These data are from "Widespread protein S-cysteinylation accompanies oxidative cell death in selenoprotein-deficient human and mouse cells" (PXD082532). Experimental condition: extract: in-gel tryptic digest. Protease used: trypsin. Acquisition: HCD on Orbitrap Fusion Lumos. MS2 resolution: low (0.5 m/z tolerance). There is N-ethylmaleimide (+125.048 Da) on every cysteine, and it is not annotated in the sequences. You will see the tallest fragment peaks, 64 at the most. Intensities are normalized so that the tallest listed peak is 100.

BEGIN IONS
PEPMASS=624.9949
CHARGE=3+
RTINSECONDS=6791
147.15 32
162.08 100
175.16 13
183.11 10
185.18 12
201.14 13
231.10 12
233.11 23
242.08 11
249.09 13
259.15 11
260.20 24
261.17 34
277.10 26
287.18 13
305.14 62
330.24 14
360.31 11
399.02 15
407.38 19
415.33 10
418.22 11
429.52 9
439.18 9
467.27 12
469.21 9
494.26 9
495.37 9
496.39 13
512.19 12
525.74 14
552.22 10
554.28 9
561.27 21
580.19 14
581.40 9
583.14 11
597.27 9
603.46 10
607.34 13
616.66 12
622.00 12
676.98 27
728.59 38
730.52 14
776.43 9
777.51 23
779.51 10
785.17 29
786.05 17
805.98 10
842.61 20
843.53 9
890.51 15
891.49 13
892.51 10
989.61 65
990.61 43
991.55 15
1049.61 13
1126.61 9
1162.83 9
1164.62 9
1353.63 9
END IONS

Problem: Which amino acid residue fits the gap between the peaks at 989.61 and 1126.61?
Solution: Subtraction gives 137.00, which matches the residue mass of histidine (H) (137.06).

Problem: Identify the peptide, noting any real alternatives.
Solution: [+42.0106]-FDLSQNHPLGMAIFLK [0.85]; else something unlisted [0.15]

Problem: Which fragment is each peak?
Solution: 147.15: y_1; 260.20: y_2; 407.38: y_3; 261.17: y_4^2; 779.51: y_7; 989.61: y_9; 495.37: y_9^2; 1126.61: y_10; 728.59: y_13^2; 785.17: y_14^2; 842.61: y_15^2; 305.14: b_2; 418.22: b_3; 1353.63: b_12; 162.08: a_1; 277.10: a_2; 990.61: y_9 iso1